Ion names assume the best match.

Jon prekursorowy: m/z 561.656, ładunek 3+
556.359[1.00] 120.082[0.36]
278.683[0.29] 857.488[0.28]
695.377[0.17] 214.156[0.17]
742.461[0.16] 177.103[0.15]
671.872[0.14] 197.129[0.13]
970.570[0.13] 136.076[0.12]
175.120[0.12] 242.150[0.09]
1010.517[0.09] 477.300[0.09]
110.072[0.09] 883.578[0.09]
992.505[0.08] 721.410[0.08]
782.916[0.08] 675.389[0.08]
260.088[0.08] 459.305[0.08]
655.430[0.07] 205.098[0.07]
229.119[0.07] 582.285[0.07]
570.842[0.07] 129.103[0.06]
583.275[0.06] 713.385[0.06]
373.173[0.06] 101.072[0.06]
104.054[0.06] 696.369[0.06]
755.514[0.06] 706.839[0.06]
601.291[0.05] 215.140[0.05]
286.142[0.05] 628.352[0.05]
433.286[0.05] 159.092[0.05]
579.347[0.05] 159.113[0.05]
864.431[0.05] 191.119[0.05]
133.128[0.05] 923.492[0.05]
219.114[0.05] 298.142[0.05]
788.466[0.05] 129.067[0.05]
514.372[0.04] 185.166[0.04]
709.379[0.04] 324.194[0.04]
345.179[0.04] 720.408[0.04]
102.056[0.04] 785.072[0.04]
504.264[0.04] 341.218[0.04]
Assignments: 175.120 [y1], 459.305 [y4], 556.359 [y5], 278.683 [y5++], 655.430 [y6], 742.461 [y7], 857.488 [y8], 970.570 [y9], 570.842 [y11++], 628.352 [y12++], 671.872 [y13++], 721.410 [y14++], 242.150 [b2], 341.218 [b3], 713.385 [b7], 324.194 [b3-NH3], 582.285 [b6-H2O], 583.275 [b6-NH3], 695.377 [b7-H2O], 923.492 [b9-H2O], 1010.517 [b10-H2O], 101.072 [a1], 214.156 [a2], 197.129 [int(VP)], 229.119 [int(LD)], 260.088 [int(SDG)], 286.142 [int(DGL)], 373.173 [int(SDGL)]
Candidates, best first: {"QLVSDGLLDSVPGVKR": "99%"}
Molecular formula: C73H127N21O24
From protein: BEN domain-containing protein 3 (BEND3, Q5T5X7)
Residues: 59-74
Measured neutral mass: 1681.946 Da
Order taken from the database: Q1-L2, G6-L7, G13-K15

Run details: The sample is from Homo sapiens. Experimental condition: extract: whole proteome; method: triplex SILAC (light/medium/heavy), basic reversed-phase fractionation, Q Exactive; silac mix: light DMSO, medium lenalidomide 1 uM, heavy lenalidomide 10 uM; fraction: 13. Cleaved with trypsin. The fragmentation method was HCD.